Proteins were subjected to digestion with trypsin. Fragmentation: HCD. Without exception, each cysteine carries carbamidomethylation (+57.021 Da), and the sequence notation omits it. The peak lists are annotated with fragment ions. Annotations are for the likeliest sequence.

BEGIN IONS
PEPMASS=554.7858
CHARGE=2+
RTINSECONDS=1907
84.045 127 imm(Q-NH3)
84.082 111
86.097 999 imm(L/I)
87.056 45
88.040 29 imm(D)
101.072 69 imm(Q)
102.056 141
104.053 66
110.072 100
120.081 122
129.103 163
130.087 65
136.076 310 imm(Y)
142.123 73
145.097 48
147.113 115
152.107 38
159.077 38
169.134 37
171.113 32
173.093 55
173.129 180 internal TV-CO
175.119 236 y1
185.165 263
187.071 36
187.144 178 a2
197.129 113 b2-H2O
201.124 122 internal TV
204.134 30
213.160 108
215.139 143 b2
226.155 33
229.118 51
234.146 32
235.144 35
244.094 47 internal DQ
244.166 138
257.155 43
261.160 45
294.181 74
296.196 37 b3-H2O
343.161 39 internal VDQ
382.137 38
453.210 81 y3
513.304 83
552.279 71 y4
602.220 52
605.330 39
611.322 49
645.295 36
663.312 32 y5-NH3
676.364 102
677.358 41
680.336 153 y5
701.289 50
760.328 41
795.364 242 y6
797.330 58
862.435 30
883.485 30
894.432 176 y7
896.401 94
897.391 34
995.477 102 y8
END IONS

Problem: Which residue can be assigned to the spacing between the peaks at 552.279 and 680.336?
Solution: Spacing 128.057 -> glutamine (Q), residue mass 128.059.

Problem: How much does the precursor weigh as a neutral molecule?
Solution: 1107.557 Da, the result of (m/z minus 1.00728) times 2.

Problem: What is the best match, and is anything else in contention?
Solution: LTVDQVYDR
Match probability: 0.99
Competing matches: none close